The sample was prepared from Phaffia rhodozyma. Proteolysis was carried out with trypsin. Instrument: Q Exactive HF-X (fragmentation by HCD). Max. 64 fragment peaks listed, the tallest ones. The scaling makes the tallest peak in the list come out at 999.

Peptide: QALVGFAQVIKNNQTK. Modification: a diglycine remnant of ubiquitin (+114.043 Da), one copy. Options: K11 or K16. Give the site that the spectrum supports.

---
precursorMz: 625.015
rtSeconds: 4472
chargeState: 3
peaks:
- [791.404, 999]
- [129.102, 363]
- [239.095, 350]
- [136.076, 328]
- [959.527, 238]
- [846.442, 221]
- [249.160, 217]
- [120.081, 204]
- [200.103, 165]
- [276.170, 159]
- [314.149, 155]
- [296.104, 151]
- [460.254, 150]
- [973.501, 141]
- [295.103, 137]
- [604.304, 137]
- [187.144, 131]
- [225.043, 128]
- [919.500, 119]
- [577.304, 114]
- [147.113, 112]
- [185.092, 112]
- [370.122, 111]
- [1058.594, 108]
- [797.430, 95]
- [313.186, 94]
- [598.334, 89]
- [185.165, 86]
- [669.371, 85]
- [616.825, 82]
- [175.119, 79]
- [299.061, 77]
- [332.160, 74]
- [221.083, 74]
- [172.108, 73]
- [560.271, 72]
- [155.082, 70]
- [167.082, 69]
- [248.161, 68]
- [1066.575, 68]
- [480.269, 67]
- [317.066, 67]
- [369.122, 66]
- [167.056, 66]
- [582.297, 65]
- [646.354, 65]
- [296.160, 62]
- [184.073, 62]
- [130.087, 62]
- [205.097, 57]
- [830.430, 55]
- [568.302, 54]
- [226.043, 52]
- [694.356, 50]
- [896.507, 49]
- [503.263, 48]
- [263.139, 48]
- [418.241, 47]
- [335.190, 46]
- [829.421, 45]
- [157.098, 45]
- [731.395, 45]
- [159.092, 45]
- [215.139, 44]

QALVGFAQVIK(+114.04)NNQTK, modified at K11. The fragment evidence, y1 at 147.113 and y2 at 248.161, agrees with K11 but not with K16.

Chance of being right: 0.99
Marked peaks: 129.102 y1-H2O, 959.527 y7, 846.442 y6, 120.081 imm(F), 200.103 b2, 604.304 y5, 147.113 y1, 1058.594 y8, 797.430 b8-H2O, 313.186 b3, 598.334 b6-H2O, 669.371 b7-H2O, 172.108 a2, 248.161 y2, 480.269 y7^2, 296.160 b3-NH3, 130.087 y1-NH3, 896.507 b9-H2O, 829.421 y6-NH3, 731.395 y12^2